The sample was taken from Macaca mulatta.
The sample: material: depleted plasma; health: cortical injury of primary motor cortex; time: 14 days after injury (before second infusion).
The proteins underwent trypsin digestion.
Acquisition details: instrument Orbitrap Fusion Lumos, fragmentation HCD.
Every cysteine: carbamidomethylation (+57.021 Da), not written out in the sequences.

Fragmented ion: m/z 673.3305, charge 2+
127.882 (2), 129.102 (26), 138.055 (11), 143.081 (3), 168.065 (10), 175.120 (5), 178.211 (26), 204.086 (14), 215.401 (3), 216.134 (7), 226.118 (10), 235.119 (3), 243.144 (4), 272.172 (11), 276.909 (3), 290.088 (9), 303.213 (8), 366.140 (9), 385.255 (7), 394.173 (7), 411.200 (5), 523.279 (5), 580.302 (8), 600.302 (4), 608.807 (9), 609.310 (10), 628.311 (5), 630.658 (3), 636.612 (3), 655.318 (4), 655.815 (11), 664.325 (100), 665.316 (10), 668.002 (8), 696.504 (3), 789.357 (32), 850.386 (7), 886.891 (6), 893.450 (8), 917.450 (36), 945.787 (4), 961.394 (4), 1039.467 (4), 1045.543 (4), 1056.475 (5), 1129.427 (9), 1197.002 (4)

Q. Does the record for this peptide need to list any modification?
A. No, nothing to report.

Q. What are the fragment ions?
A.
175.120: y1 +R
272.172: y2 +P
385.255: y3 +L
789.357: y6 +DCE
917.450: y7 +K
1045.543: y8 +K
523.279: y8^2+
580.302: y9^2+ +N
608.807: y10^2+ +G
961.394: b8
600.302: y10-17^2+
411.200: b4-18
1056.475: b9-18
664.325: p-18^2+
243.144: internal NK
609.310: y10^2+ isotope

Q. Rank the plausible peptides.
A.
* EGNKKDCELPR	confident, 99%